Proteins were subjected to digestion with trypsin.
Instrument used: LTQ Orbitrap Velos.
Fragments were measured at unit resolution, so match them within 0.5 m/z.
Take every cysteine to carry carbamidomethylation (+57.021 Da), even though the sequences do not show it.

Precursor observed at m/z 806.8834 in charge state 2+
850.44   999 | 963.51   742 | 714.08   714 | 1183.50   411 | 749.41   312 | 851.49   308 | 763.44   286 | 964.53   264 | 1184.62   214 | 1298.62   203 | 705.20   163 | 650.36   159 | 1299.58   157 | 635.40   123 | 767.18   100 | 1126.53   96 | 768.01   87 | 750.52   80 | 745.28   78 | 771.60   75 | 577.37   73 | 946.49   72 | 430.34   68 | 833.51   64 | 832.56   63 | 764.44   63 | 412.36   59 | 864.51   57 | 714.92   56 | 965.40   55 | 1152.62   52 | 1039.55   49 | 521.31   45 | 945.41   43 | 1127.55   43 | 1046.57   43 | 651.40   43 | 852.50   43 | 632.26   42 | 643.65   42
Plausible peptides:
1. ADKDGYITNNTGTSR (confidence 99%)
Formula: C65H105N21O27
Calculated monoisotopic mass: 1611.7489 Da
Precursor mass error: +2.1 ppm
Explained intensity: 88%
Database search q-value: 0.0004
Order not fixed by the main ion series: T11-R15
Ions assigned:
b4-H2O: 412.36
b4: 430.34
y5: 521.31
b6-H2O: 632.26
y6: 635.40
b6: 650.36
b6+i: 651.40
y13(2+): 714.08
b7-H2O: 745.28
y7: 749.41
y7+i: 750.52
b7: 763.44
b7+i: 764.44
y14(2+): 771.60
y8-H2O: 832.56
y8-NH3: 833.51
y8: 850.44
y8+i: 851.49
b8: 864.51
y9-NH3: 946.49
y9: 963.51
y9+i: 964.53
y10: 1126.53
y10+i: 1127.55
y11: 1183.50
y11+i: 1184.62
y12: 1298.62
y12+i: 1299.58